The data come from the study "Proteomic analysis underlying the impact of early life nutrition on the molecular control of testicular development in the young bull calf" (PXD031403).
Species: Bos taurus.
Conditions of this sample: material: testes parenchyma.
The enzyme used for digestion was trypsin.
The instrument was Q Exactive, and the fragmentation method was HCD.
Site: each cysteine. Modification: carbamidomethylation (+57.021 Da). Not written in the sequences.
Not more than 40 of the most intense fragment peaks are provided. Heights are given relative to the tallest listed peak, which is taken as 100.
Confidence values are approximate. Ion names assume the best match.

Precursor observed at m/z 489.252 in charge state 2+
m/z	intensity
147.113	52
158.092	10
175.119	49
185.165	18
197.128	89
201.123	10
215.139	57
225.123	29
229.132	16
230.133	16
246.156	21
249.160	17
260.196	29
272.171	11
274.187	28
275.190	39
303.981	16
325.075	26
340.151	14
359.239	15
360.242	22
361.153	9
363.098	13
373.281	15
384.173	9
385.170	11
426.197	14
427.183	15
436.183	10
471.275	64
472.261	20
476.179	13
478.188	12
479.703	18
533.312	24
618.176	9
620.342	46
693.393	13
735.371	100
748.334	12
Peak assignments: {"147.113": "y1", "260.196": "y2", "373.281": "y3", "533.312": "y4", "620.342": "y5", "735.371": "y6", "225.123": "b2-H2O", "340.151": "b3-H2O", "427.183": "b4-H2O", "215.139": "a2", "361.153": "int. SCL", "363.098": "int. DSC", "476.179": "int. LDSC"}
Rank 1: ELDSCLLK
Match probability: 99%
Theoretical neutral mass: 976.4899 Da
Bond coverage: 6 of 7
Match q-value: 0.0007
From protein: Golgin A4 (GOLGA4, A0A3Q1N365)
Organism: Bos taurus
Neutral mass: 976.489 Da